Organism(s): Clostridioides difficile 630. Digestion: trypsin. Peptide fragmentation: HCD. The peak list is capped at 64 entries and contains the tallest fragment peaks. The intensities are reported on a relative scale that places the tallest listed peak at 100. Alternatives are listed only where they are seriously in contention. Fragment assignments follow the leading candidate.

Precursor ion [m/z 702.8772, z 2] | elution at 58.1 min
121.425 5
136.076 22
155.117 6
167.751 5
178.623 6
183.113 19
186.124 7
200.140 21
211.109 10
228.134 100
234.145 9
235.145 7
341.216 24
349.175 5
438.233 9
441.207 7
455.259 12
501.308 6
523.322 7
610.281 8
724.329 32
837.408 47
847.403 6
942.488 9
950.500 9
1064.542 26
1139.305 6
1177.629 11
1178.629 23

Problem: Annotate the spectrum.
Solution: 234.145 [y(2) +SK], 349.175 [y(3) +D], 610.281 [y(5) +NF], 724.329 [y(6) +N], 837.408 [y(7) +L], 950.500 [y(8) +I], 1064.542 [y(9) +N], 1177.629 [y(10) +L], 228.134 [b(2) +IN], 341.216 [b(3) +L], 455.259 [b(4) +N], 211.109 [b(2)-NH3], 438.233 [b(4)-NH3], 200.140 [a(2)]

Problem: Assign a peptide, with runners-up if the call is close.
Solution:
  INLNILNNFDSK	0.99

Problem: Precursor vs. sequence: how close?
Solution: Theory gives m/z 702.8777; the error is then -0.7 ppm.